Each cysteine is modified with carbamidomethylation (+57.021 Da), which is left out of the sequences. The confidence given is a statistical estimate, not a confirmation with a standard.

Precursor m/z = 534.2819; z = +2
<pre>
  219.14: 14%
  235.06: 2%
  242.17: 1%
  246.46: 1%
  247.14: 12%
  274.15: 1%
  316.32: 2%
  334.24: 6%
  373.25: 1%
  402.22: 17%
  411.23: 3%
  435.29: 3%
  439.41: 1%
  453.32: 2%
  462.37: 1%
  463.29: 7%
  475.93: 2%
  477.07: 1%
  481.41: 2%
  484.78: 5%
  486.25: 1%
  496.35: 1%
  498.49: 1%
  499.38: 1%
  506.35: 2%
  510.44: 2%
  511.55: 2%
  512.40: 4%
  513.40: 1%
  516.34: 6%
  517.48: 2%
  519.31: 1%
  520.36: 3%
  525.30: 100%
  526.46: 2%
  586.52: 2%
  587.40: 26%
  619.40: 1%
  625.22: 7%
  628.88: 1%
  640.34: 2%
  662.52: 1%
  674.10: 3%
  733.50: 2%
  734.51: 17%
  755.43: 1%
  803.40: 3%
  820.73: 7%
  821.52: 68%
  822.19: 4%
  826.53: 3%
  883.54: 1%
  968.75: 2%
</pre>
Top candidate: VFSFGPTFR[Label:13C(6)15N(4)]
Match confidence: 0.99
Mods: a heavy SILAC label on R9 | Chemical formula: C46[13C]6H72N8[15N]4O12 | Calculated monoisotopic mass: 1066.5475 Da | Error: +1.6 ppm | Matched intensity: 80% | Bond coverage: 4 of 8 | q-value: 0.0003
Peak assignments:
m/z 587.40: y5
m/z 734.51: y6 +F
m/z 821.52: y7 +S
m/z 411.23: y7 2+
m/z 484.78: y8 2+ +F
m/z 247.14: b2 +VF
m/z 334.24: b3 +S
m/z 481.41: b4 +F
m/z 512.40: y4-H2O
m/z 803.40: y7-H2O
m/z 402.22: y7-H2O 2+
m/z 463.29: b4-H2O
m/z 520.36: b5-H2O
m/z 219.14: a2
m/z 453.32: a4
m/z 510.44: a5
m/z 525.30: parent-H2O 2+

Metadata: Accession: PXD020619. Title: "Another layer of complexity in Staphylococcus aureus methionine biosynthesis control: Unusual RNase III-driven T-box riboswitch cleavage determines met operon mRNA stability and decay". The sample under study is from Staphylococcus aureus subsp. aureus str. Newman. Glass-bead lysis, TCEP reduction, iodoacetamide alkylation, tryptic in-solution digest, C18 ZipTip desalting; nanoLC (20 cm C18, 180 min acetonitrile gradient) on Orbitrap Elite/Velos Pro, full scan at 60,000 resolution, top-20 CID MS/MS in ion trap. Enzyme used for proteolysis: trypsin. These are CID spectra. Fragment tolerance: 0.5 m/z.